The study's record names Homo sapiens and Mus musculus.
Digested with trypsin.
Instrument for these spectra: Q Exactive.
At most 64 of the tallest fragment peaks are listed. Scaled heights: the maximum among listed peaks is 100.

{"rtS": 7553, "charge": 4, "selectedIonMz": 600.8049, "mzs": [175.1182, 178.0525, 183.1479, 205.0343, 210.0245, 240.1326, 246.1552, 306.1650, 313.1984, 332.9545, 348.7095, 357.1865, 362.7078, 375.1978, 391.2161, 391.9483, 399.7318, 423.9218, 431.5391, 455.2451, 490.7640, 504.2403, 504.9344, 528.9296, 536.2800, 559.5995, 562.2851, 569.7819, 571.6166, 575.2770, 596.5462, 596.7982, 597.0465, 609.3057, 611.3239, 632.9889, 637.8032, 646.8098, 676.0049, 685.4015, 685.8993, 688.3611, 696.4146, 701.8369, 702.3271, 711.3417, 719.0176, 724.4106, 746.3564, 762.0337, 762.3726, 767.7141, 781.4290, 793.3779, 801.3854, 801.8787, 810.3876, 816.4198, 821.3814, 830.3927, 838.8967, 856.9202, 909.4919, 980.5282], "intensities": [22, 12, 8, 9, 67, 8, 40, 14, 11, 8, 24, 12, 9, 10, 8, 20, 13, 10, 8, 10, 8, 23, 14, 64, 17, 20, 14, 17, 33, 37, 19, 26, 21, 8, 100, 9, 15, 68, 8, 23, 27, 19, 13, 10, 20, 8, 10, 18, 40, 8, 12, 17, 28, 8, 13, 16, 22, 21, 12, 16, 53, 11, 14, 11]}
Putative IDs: {"VGRPSNIGQAQPIIDQLAEEAR and a calcium ion in place of two protons (+37.947 Da), position not fixed by the fragments": "good, 90%"}
Precursor neutral mass: 2399.190 Da
Peak assignments: 175.1182: y1 | 246.1552: y2 | 375.1978: y3 | 504.2403: y4 | 575.2770: y5 | 688.3611: y6 | 816.4198: y7 | 646.8098: y11++ | 746.3564: y13++ | 810.3876: y14++ | 838.8967: y15++ | 767.7141: y21+++ | 313.1984: b3 | 611.3239: b6 | 306.1650: b6++ | 724.4106: b7 | 362.7078: b7++ | 781.4290: b8 | 391.2161: b8++ | 909.4919: b9 | 455.2451: b9++ | 980.5282: b10 | 490.7640: b10++ | 856.9202: b16++ | 357.1865: y3-H2O | 637.8032: y11-H2O++ | 701.8369: y12-H2O++ | 702.3271: y12-NH3++ | 801.3854: y14-H2O++ | 801.8787: y14-NH3++ | 696.4146: a7 | 596.5462: p-NH3++++ | 596.7982: p-NH3++++ 13C | 597.0465: p-NH3++++ 13C2